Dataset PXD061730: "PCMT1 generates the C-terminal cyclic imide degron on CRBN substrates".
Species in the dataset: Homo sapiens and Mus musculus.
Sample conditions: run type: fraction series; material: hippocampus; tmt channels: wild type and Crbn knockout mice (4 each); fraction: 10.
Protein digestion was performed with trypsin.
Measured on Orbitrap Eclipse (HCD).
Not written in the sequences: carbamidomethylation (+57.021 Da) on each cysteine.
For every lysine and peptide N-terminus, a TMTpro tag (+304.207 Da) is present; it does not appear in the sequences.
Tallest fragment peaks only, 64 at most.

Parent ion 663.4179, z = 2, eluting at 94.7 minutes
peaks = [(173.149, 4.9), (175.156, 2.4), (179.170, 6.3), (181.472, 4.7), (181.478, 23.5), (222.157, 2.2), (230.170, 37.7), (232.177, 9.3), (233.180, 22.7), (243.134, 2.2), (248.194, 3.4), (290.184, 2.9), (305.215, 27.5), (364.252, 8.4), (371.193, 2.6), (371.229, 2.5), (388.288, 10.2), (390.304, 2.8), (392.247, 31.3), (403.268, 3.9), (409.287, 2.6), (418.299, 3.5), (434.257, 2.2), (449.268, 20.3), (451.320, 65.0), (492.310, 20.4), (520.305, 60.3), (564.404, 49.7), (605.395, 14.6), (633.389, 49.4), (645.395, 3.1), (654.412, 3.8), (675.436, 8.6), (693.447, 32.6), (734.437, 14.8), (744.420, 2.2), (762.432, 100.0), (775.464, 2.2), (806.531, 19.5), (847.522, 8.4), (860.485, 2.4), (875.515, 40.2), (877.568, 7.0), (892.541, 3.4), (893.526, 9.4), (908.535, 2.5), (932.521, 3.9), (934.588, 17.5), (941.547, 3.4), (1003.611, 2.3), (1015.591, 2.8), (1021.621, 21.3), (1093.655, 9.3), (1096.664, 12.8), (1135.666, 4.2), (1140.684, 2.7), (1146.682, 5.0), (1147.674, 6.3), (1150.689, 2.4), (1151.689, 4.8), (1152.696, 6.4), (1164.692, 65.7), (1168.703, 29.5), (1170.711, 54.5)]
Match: SGAIEIK (fair)
Identified fragments:
- y1, 451.320
- y2, 564.404
- y3, 693.447
- y4, 806.531
- y5, 877.568
- y6, 934.588
- b1, 392.247
- b2, 449.268
- b3, 520.305
- b4, 633.389
- b5, 762.432
- b6, 875.515
- y3-H2O, 675.436
- b5-H2O, 744.420
- a1, 364.252
- a3, 492.310
- a4, 605.395
- a5, 734.437
- a6, 847.522
- prec-H2O++, 654.412
- int IE, 243.134
- int GAIE, 371.193
- intact tag, 305.215